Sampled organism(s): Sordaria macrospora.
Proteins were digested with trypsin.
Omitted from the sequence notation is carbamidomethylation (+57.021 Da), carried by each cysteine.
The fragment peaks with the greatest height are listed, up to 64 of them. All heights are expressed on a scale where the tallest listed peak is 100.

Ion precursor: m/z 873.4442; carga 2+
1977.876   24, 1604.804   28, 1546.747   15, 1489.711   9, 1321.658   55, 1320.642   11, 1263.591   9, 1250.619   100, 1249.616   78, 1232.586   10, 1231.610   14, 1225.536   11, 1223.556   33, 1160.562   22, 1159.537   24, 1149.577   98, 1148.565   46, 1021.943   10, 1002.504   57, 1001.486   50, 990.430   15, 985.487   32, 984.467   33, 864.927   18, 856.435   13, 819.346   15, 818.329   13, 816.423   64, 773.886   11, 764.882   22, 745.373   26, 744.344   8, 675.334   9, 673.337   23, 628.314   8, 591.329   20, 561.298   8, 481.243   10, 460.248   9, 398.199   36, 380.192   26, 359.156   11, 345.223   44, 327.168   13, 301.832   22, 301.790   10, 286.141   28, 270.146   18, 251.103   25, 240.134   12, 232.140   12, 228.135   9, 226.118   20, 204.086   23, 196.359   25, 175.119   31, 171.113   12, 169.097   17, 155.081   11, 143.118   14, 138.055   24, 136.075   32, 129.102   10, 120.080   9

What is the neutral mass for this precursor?
The neutral mass is 1744.874 Da, from (m/z − 1.00728) × 2.

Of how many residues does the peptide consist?
It contains 18 residues.

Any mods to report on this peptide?
No, there is none to report.

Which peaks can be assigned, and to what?
- 1250.619: y(12) 13C
- 1249.616: y(12)
- 816.423: y(8)
- 1001.486: y(10)
- 1148.565: y(11)
- 345.223: y(3)
- 984.467: y(10)-NH3
- 175.119: y(1)
- 286.141: int DLG
- 745.373: b(8)
- 764.882: y(16)-NH3++
- 226.118: int GPA
- 864.927: prec-NH3++
- 1231.610: y(12)-H2O
- 856.435: b(9)-NH3
- 240.134: b(3)-H2O
- 232.140: y(2)
- 1320.642: y(13)
- 1232.586: y(12)-NH3
- 460.248: y(4)
- 120.080: F immonium
- 561.298: y(5)

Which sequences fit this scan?
VTGPAATFQGPASTDLGR
Reliability: 99%
Alternative assignments: none

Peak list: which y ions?
y1, y2, y3, y4, y5, y8, y10, y11, y12 and y13.

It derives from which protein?
Uncharacterized protein (SMACR_04676, A0A8S8ZTE4), residues 83 to 100.